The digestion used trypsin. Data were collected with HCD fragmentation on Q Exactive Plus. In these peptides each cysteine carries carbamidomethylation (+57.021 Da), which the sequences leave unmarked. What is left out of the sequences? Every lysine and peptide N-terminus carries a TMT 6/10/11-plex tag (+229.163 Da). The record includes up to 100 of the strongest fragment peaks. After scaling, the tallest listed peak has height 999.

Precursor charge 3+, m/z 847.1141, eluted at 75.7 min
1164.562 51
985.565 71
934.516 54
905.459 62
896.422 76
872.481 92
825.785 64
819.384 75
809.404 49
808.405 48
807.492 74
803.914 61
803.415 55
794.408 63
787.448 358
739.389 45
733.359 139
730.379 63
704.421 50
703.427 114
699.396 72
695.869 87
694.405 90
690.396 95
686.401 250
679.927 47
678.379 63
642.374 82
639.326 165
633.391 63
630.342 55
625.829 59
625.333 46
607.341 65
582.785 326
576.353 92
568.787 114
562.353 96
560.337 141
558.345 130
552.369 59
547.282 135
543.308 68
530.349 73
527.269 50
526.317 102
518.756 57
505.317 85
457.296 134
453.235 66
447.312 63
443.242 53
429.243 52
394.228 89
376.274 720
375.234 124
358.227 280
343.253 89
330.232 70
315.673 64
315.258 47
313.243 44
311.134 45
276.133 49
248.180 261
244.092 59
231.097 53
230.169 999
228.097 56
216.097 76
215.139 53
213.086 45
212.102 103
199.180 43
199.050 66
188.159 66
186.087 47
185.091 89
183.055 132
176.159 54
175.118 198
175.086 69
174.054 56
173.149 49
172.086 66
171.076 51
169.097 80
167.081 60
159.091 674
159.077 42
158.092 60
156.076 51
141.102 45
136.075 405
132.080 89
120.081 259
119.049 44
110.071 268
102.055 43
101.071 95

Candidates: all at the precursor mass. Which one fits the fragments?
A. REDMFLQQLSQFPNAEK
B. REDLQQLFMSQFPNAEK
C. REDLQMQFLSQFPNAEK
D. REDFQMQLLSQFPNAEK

REDFQMQLLSQFPNAEK, labeled D.

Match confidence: very high
Fragment annotation: 101.071 -> immonium Q, 102.055 -> immonium E, 120.081 -> immonium F, 230.169 -> whole tag, 315.673 -> b3++, 376.274 -> y1+, 394.228 -> y5++, 453.235 -> b5++, 505.317 -> y2+, 518.756 -> b6++, 558.345 -> y3-H2O+, 576.353 -> y3+, 582.785 -> b7++, 630.342 -> b3+, 639.326 -> b8++, 690.396 -> y4+, 695.869 -> b9++, 730.379 -> b10-H2O++, 739.389 -> b10++, 787.448 -> y5+, 794.408 -> b11-H2O++, 803.415 -> b11++, 803.914 -> b11++ iso1, 905.459 -> b5+, 934.516 -> y6+, 1164.562 -> b7+